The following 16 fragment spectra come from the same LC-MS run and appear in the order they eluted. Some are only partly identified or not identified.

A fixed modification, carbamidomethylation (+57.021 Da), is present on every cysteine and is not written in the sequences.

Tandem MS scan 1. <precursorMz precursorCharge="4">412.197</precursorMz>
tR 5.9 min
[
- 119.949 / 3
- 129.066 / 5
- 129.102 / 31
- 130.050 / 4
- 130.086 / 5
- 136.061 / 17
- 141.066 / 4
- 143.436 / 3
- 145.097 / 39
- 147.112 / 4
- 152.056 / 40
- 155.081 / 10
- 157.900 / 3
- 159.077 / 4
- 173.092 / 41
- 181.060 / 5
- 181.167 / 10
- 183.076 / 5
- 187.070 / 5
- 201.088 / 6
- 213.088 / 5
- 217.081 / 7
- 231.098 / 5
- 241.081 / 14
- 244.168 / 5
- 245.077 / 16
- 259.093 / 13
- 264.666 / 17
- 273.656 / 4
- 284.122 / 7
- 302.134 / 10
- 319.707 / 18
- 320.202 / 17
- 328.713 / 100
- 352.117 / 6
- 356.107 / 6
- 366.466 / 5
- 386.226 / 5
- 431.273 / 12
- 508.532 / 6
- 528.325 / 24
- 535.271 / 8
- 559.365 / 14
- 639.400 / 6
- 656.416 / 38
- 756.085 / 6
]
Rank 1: TAEEEDEADPKRQK
Certainty: 0.99
Modifications: none
Formula: C66H108N20O29
Species: Mus musculus
Fragment assignments:
129.102,y1-18
130.086,y1-17
145.097,a2
147.112,y1
155.081,b2-18
159.077,int(AD-28)
173.092,b2
183.076,int(AE-18)
187.070,int(AD)
201.088,int(AE)
213.088,int(DP)
217.081,int(ED-28)
231.098,int(EE-28)
241.081,int(EE-18)
245.077,int(ED)
259.093,int(EE)
284.122,b3-18
302.134,b3
320.202,y5-17^2
328.713,y5^2
386.226,y6^2
431.273,y3
535.271,y9-17^2
559.365,y4
656.416,y5

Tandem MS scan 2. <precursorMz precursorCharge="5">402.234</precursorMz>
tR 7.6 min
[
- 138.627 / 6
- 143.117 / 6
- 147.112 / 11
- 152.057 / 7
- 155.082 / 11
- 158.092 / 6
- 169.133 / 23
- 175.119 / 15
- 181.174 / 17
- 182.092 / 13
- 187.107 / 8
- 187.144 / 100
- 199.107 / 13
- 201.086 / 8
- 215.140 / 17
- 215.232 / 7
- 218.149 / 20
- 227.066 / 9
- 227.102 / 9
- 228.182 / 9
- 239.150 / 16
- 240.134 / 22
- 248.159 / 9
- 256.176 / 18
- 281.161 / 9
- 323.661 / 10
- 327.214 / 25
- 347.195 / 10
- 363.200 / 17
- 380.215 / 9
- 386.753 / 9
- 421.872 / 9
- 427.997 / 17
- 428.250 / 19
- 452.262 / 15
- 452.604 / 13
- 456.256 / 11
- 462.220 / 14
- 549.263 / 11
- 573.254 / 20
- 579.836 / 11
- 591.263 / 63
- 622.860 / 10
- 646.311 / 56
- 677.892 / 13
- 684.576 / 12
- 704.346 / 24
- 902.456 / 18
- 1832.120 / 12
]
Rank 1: QAVPEKPVKKQKPGETSR
Certainty: 0.90
Modifications: none
Formula: C87H151N27O27
Species: Mus musculus
Fragment assignments:
158.092,y1-17
175.119,y1
182.092,b2-18
281.161,b3-18
323.661,y6^2
363.200,y3
452.262,y12^3
549.263,y5
579.836,y10^2
646.311,y6
677.892,y12^2
902.456,y8

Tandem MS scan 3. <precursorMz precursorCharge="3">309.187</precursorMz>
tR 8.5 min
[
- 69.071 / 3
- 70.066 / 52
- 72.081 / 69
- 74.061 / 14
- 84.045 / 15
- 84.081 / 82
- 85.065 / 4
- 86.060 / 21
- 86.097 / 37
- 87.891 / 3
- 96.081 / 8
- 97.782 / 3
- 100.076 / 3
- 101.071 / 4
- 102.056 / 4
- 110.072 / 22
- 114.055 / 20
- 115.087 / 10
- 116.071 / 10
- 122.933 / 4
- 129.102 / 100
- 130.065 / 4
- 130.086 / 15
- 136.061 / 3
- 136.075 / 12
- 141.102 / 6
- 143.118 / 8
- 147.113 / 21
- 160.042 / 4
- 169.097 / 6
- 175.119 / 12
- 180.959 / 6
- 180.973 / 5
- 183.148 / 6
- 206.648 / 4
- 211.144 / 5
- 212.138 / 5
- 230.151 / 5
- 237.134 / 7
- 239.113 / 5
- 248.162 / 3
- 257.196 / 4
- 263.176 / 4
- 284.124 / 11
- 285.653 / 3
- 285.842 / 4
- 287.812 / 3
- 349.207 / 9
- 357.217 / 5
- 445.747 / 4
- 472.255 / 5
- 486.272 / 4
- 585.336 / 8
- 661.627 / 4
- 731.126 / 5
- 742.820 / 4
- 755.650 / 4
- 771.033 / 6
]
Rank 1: [Acetyl]-AVKVHTTK
Certainty: 0.99
Modifications: acetylation on the N-terminus
Formula: C41H72N12O12
Species: Mus musculus
Fragment assignments:
72.081,V immonium
74.061,y1^2
84.081,K-17 immonium
86.060,a1
110.072,H immonium
114.055,b1
116.071,y2-17^2
129.102,y1-18
130.086,y1-17
147.113,y1
212.138,b4-17^2
230.151,y2-18
248.162,y2
349.207,y3
357.217,y6^2
486.272,y4
585.336,y5

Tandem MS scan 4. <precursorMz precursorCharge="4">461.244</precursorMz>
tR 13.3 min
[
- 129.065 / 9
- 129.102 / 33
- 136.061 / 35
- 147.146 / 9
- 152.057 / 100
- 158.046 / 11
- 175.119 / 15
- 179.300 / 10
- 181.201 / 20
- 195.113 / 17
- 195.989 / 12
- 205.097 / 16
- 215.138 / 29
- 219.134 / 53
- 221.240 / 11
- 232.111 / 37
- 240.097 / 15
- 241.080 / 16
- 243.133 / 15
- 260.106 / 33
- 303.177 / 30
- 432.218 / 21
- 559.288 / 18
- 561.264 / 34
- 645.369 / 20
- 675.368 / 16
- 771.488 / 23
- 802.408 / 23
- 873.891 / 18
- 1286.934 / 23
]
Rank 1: IEEQRQKQQLEEQR
Certainty: 0.90
Modifications: none
Formula: C75H128N26O28
Species: Mus musculus
Fragment assignments:
175.119,y1
215.138,a2
243.133,b2
303.177,y2
432.218,y3
561.264,y4
802.408,y6

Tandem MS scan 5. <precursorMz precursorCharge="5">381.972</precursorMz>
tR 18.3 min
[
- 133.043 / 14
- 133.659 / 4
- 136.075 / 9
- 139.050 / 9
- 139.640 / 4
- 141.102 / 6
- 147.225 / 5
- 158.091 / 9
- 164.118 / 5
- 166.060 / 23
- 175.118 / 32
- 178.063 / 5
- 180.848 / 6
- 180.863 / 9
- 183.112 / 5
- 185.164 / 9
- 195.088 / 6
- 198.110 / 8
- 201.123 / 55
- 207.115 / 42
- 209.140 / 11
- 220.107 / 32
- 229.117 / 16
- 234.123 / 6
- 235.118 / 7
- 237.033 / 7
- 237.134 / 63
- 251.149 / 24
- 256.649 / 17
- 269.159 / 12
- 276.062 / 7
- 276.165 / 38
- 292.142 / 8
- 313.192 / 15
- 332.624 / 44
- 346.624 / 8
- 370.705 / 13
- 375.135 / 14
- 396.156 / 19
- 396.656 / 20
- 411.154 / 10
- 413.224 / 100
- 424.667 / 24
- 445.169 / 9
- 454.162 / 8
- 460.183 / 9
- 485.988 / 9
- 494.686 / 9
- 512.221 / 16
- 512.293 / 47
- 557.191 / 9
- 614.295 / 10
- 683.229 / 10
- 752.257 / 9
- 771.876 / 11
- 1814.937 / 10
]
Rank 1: VHCCPHGASCDLVHTR
Certainty: 0.99
Modifications: only the fixed ones
Formula: C76H120N28O24S3
Species: Mus musculus
Fragment assignments:
133.043,C(cam) immonium
158.091,y1-17
175.118,y1
195.088,int(HG)
198.110,y3-18^2
201.123,int(DL-28)
207.115,y3^2
209.140,a2
229.117,int(DL)
235.118,int(PH)
237.134,b2
256.649,y4^2
276.062,int(CD)
276.165,y2
292.142,int(PHG)
313.192,y5^2
370.705,y6^2
396.156,b6^2
413.224,y3
424.667,b7^2
460.183,b8^2
512.293,y4
557.191,b4

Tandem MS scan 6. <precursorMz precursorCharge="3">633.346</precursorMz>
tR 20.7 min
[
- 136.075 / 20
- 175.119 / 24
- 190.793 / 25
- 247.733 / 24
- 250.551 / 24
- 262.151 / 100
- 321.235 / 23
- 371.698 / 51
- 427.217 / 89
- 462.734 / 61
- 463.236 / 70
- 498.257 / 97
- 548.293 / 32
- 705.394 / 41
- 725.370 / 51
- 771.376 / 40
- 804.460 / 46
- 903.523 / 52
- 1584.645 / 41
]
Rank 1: SGVRSTHQAAVVSKIDSR
Certainty: 0.90
Modifications: none
Formula: C78H136N28O27
Species: Mus musculus
Fragment assignments:
175.119,y1
262.151,y2
427.217,b8^2
462.734,b9^2
463.236,b9^2 13C
498.257,b10^2
705.394,y6
725.370,b7
804.460,y7
903.523,y8

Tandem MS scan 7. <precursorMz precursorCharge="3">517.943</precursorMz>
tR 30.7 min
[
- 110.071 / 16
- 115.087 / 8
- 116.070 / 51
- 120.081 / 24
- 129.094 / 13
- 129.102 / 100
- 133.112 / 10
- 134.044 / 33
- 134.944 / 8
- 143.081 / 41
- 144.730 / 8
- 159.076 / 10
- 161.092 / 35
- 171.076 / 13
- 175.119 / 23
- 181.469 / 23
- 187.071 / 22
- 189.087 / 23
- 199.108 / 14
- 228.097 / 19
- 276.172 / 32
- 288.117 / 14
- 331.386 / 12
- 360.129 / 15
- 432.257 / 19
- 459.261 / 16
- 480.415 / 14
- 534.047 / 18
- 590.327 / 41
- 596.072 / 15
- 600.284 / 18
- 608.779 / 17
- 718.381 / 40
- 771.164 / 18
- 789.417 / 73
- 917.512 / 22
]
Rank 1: STGEIFKAQSAGVTR
Certainty: 0.99
Modifications: none
Formula: C66H110N20O23
Species: Mus musculus
Fragment assignments:
120.081,F immonium
159.076,int(TG)
161.092,a2
171.076,b2-18
175.119,y1
187.071,int(GE)
189.087,b2
228.097,b3-18
276.172,y2
288.117,int(TGE)
432.257,y4
459.261,y9^2
590.327,y6
718.381,y7
789.417,y8
917.512,y9

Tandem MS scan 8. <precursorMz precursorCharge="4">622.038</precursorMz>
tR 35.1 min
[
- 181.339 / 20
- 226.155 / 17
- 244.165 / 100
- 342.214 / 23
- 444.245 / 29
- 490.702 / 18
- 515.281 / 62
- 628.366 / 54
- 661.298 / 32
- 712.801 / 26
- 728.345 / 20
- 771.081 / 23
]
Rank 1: KAAAPAPEEEMDECEQALAAEPK
Certainty: 0.60
Fragment assignments:
226.155,y2-18
244.165,y2
342.214,b4
444.245,y4
515.281,y5
628.366,y6

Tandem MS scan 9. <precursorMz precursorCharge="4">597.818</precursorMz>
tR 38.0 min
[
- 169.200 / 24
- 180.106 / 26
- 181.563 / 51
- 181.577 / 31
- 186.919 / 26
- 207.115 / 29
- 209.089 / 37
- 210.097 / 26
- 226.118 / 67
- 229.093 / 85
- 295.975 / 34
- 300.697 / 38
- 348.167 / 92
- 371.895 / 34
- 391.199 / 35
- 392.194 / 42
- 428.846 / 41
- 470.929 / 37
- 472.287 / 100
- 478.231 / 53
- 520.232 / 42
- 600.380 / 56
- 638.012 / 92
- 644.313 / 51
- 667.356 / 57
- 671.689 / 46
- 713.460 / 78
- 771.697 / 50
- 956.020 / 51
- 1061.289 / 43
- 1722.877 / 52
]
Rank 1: DKFSPTQDRPESSTVLKVTPR
Certainty: 0.90
Modifications: none
Formula: C103H170N30O35
Species: Mus musculus
Fragment assignments:
226.118,b2-18
300.697,y5^2
391.199,b3
472.287,y4
478.231,b4
600.380,y5
713.460,y6
956.020,y17^2

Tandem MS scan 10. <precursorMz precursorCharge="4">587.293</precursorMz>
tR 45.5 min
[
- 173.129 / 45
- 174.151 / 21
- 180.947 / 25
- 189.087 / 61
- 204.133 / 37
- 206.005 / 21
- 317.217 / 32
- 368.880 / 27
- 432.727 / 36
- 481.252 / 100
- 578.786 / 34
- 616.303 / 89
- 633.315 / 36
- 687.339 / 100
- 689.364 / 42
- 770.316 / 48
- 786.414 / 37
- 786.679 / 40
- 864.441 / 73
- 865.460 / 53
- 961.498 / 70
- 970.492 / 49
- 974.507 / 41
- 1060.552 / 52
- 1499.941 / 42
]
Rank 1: SLRGSDAVSETSSVSHIEDLEK
Certainty: 0.90
Modifications: none
Formula: C96H160N28O40
Species: Mus musculus
Fragment assignments:
173.129,a2
578.786,y10^2
616.303,b6
633.315,y5
687.339,b7
786.414,b8
970.492,y8

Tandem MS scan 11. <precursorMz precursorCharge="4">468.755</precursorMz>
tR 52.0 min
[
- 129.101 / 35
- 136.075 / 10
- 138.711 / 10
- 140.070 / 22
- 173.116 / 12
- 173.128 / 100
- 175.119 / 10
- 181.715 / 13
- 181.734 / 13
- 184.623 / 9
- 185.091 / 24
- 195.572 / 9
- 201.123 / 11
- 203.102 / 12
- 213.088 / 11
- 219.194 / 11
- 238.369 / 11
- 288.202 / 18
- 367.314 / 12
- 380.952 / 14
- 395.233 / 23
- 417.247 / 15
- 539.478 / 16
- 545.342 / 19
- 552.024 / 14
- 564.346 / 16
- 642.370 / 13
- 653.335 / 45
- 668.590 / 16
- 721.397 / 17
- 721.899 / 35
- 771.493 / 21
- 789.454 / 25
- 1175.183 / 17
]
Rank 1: SIETPNVRADPFKELR
Certainty: 0.90
Modifications: none
Formula: C82H134N24O26
Fragment assignments:
173.128,a2
175.119,y1
201.123,b2
288.202,y2
395.233,y6^2
417.247,y3
545.342,y4
653.335,int(PNVRAD)
721.397,y12^2
789.454,y6

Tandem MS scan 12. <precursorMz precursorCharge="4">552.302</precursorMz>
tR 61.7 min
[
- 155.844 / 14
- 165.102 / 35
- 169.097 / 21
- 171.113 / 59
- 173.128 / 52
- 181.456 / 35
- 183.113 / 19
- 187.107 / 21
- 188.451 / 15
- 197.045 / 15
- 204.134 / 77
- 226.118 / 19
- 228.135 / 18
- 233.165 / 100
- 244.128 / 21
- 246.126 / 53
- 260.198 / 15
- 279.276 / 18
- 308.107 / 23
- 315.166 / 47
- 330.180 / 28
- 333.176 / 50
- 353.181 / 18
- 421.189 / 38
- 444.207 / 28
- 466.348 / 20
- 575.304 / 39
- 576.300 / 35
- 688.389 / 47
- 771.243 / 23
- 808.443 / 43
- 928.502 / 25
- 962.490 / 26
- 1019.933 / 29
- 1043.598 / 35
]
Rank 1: AVLFCLSEDKKNIILEEGK
Certainty: 0.90
Modifications: only the fixed ones
Formula: C98H164N24O31S
Species: Mus musculus
Fragment assignments:
171.113,b2
187.107,y2-17
204.134,y2
228.135,int(NI)
244.128,int(DK)
308.107,int(FC)
315.166,y3-18
333.176,y3
421.189,int(LFC)
444.207,y4-18
575.304,y5
688.389,y6
808.443,y14^2
928.502,b16-18^2
1043.598,y9

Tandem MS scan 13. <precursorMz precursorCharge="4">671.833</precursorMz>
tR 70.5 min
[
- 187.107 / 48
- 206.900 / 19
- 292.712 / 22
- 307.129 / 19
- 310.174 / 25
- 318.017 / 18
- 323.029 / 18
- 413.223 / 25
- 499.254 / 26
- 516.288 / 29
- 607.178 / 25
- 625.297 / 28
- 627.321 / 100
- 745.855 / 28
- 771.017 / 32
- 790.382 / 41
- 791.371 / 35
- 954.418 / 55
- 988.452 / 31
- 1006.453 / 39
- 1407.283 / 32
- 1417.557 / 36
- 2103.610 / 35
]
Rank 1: DVRQQYESVAAKNLQEAEEWYK
Certainty: 0.90
Modifications: none
Formula: C118H178N32O40
Species: Mus musculus
Fragment assignments:
187.107,a2
310.174,y2
413.223,int(RQQ)
499.254,b4
625.297,y4
627.321,b5
745.855,y12-18^2
790.382,b6
954.418,y7
988.452,b8-18
1006.453,b8

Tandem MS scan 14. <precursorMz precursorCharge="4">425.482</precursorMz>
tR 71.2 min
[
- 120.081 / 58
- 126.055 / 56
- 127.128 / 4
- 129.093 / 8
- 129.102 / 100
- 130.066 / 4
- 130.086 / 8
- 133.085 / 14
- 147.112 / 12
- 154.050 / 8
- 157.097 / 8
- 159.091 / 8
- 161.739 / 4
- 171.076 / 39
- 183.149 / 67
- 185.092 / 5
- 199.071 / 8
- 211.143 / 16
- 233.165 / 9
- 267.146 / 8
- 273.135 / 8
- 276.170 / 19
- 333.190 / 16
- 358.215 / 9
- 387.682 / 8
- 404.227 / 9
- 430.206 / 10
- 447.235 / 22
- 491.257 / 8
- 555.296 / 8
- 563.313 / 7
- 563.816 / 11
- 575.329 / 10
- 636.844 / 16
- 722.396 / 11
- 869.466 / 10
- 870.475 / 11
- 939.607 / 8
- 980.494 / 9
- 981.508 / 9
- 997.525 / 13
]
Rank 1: ESPIFKQFFKNWK
Certainty: 0.99
Modifications: none
Formula: C84H119N19O19
Species: Mus musculus
Fragment assignments:
120.081,F immonium
129.102,y1-18
130.086,y1-17
147.112,y1
159.091,W immonium
199.071,b2-18
333.190,y2
358.215,int(PIF)
404.227,int(FKQ)
430.206,y3-17
447.235,y3
563.313,y8^2
575.329,y4
636.844,y9^2
722.396,y5
869.466,y6
870.475,y6 13C
980.494,y7-17
997.525,y7

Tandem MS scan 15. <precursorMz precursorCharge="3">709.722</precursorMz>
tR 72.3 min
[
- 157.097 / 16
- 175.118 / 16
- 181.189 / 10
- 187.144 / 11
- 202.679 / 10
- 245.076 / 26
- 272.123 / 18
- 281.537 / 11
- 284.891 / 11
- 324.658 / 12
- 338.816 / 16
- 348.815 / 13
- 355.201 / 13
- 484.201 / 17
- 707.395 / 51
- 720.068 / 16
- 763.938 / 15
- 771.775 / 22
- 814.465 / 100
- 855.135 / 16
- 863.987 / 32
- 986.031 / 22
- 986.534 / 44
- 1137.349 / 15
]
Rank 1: GVDEVTIVNILTNRSNVQR
Certainty: 0.90
Modifications: none
Formula: C89H155N29O31
Species: Mus musculus
Fragment assignments:
157.097,b2
175.118,y1
245.076,int(DE)
272.123,b3
707.395,y12^2
763.938,y13^2
814.465,y14^2
863.987,y15^2
986.031,y17^2
986.534,y17^2 13C

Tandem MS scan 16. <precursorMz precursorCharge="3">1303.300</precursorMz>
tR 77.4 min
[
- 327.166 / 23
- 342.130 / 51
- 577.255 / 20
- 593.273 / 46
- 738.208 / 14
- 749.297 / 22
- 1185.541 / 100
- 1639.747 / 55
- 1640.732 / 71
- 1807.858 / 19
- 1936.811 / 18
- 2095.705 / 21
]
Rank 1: MIKLGLGIDEDEVTAEEPSAAVPDEIPPLEGDEDASR
Certainty: 0.60
Fragment assignments:
327.166,int(PSAA)
342.130,int(PDE)
577.255,y5
593.273,y11^2
1185.541,y11
1639.747,y15

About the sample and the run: The origin of the sample is Mus musculus. The peptides result from digestion with trypsin. Instrument for these spectra: Q Exactive.